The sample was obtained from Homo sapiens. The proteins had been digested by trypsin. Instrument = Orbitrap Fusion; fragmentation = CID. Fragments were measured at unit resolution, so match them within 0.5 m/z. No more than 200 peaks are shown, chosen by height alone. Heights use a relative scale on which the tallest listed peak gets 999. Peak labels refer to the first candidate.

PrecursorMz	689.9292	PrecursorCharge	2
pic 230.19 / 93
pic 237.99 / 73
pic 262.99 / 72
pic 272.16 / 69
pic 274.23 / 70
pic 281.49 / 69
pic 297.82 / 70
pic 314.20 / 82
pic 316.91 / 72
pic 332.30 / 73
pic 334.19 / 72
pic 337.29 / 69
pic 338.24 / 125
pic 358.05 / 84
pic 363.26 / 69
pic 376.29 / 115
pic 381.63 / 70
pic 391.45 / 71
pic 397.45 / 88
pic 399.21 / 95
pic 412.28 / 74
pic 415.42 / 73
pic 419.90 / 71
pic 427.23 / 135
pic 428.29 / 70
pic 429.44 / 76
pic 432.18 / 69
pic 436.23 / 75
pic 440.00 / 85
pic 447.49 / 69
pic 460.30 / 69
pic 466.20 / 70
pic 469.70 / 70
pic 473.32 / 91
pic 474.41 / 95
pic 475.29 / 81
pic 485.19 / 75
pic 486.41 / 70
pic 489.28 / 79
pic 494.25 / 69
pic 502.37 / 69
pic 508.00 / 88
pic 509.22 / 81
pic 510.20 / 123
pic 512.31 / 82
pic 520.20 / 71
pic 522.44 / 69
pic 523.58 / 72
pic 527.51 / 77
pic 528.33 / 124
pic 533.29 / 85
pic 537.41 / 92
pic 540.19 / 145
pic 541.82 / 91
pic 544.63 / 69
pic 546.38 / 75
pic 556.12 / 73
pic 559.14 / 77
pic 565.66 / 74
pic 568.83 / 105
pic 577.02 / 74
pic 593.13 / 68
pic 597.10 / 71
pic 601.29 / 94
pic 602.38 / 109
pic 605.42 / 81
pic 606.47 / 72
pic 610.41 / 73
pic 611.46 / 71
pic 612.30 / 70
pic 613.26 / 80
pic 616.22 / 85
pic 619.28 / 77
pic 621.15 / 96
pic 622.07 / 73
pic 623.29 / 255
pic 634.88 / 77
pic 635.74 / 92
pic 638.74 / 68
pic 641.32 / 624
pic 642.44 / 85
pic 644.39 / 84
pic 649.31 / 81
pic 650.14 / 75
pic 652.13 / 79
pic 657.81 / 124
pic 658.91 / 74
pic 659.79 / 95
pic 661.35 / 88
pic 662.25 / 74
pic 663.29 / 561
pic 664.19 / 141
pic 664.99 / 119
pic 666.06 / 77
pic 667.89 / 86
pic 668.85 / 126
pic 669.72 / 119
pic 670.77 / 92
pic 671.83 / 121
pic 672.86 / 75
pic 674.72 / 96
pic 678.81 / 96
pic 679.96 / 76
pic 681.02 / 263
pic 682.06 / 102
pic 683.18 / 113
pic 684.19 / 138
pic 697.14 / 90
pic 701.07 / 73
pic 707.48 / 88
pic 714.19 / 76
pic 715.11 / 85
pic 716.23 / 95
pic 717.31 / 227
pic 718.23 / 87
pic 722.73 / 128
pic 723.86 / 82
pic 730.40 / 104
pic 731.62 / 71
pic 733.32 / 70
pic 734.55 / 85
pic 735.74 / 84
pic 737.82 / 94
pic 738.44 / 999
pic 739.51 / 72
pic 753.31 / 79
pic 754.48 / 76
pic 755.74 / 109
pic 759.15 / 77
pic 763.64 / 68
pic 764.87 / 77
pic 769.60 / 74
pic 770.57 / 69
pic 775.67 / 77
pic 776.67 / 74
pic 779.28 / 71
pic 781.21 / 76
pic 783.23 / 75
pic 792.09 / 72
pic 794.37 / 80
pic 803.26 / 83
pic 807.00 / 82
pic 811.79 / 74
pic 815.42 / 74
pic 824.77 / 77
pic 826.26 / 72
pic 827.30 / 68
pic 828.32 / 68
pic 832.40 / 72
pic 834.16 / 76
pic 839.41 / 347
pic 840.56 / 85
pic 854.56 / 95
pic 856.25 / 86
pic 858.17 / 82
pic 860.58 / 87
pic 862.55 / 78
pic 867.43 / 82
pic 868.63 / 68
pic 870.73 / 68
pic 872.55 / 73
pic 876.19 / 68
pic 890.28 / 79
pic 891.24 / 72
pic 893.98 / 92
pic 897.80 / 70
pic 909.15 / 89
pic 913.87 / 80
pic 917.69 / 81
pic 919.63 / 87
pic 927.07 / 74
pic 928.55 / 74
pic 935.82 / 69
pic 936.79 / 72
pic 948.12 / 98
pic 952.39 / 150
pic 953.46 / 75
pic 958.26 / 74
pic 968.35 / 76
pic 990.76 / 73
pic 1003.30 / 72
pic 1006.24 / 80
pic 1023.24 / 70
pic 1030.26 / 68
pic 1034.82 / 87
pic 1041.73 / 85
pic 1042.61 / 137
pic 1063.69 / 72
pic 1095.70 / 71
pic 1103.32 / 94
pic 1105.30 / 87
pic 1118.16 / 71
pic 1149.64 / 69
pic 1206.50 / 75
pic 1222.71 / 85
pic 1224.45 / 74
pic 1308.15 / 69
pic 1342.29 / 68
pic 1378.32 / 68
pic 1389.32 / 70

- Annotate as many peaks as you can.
  376.29 [y1] | 738.44 [y5] | 839.41 [y6] | 952.39 [y7] | 533.29 [y8++] | 568.83 [y9++] | 314.20 [b3] | 427.23 [b4] | 540.19 [b5] | 399.21 [a4] | 623.29 [b6-H2O or y4-H2O] | 641.32 [y4 or b6] | 681.02 [precursor-H2O++] | 739.51 [y5 iso1] | 840.56 [y6 iso1] | 953.46 [y7 iso1]

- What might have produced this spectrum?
  LEAIITPPPAK(tmt)
Match confidence: 99%